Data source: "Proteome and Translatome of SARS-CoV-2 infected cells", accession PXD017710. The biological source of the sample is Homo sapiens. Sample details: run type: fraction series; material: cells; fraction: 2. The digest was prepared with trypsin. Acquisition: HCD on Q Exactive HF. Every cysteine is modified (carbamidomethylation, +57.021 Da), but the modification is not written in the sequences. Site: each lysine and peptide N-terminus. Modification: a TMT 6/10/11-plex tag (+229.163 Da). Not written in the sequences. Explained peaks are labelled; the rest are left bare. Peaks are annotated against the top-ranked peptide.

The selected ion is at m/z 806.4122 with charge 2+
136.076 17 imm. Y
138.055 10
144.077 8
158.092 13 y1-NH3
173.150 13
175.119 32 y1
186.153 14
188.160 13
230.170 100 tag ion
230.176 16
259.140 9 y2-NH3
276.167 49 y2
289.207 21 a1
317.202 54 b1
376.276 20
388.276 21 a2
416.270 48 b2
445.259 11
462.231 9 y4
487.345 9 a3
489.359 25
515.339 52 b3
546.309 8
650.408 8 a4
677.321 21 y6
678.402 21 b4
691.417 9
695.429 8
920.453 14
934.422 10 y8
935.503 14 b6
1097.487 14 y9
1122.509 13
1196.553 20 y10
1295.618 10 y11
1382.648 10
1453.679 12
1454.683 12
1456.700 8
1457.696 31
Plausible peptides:
1. SVVYQETNGETR - 99%
Backbone bonds with an ion: 8 of 11; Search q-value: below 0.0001; Protein's organism: Homo sapiens